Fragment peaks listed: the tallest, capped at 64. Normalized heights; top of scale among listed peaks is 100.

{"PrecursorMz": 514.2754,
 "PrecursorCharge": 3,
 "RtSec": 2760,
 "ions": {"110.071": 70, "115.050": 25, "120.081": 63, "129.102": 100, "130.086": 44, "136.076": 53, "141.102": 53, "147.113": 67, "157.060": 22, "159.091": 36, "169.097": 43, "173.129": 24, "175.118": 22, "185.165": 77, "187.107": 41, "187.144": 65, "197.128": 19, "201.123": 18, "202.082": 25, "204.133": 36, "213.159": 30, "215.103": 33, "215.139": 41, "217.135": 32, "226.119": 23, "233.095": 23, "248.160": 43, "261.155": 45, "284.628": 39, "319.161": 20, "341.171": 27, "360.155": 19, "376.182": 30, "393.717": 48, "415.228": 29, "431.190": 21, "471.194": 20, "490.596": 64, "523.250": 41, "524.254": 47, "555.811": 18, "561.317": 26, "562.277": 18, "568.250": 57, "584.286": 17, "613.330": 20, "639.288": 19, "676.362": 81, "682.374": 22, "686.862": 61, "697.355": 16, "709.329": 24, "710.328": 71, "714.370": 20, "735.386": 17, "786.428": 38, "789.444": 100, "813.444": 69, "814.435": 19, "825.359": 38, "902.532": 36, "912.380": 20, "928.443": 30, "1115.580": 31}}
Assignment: APFDAHILTQNVSK
Certainty: 99%
Modifications: none
Elemental formula: C69H109N19O21
Error: -0.1 ppm
Backbone bonds with an ion: 8 of 13
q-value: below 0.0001
Protein: Efflux transporter periplasmic adaptor subunit (CJ263_03215, A0A223V393)
Protein positions: 195-208
Observed mass: 1539.804 Da
Fragment annotation: y1-H2O (129.102), y7 (789.444), y6 (676.362), imm(H) (110.071), y1 (147.113), y13 3+ (490.596), imm(F) (120.081), y12 2+ (686.862), int. PFDAH (568.250), a2 (141.102), y1-NH3 (130.086), b2 (169.097), y8 (902.532), b4 (431.190), int. FDAH (471.194), y11 2+ (613.330), b6 (639.288), int. PFD (360.155), y10 2+ (555.811), y13 2+ (735.386)

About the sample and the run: Origin (species): Maribacter sp. MAR_2009_72. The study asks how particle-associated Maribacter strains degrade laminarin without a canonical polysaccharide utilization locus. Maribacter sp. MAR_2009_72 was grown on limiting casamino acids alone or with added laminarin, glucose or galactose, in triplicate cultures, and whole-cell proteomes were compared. Digestion enzyme: trypsin. Acquired on Q Exactive HF with HCD.